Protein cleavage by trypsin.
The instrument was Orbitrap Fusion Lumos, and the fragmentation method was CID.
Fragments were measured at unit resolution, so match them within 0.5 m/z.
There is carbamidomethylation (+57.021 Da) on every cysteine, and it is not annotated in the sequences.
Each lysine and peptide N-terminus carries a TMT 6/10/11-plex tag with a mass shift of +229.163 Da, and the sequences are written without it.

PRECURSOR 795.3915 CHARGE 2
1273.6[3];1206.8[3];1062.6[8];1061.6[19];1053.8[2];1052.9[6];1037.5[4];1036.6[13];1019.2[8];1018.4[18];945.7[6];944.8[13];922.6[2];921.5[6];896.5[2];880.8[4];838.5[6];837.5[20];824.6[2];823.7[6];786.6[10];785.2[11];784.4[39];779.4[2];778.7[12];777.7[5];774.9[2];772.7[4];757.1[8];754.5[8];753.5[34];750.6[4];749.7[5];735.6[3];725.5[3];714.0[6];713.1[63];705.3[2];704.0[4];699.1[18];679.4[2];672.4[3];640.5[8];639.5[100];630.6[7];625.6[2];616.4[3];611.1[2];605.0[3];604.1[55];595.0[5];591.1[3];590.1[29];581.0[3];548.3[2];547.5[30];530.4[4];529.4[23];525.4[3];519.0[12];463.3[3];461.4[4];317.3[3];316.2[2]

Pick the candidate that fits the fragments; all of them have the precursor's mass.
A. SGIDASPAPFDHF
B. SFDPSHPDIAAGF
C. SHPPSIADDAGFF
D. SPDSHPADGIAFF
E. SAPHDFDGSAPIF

D, which is SPDSHPADGIAFF. b and y ions matched in the spectrum: 3 for A, 3 for B, 6 for C, 16 for D and 4 for E.

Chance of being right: 0.99
Annotated peaks:
317.3  b1
519.0  b8^2+
529.4  b3
530.4  b3 isotope
547.5  b9^2+
604.1  b10^2+
616.4  b4
639.5  b11^2+
713.1  b12^2+
725.5  a5
735.6  b5-18
753.5  b5
754.5  b5 isotope
786.6  precursor-18^2+
837.5  y8
838.5  y8 isotope
921.5  b7
922.6  b7 isotope
1036.6  b8
1037.5  b8 isotope
1061.6  y10
1062.6  y10 isotope
1206.8  b10
1273.6  y12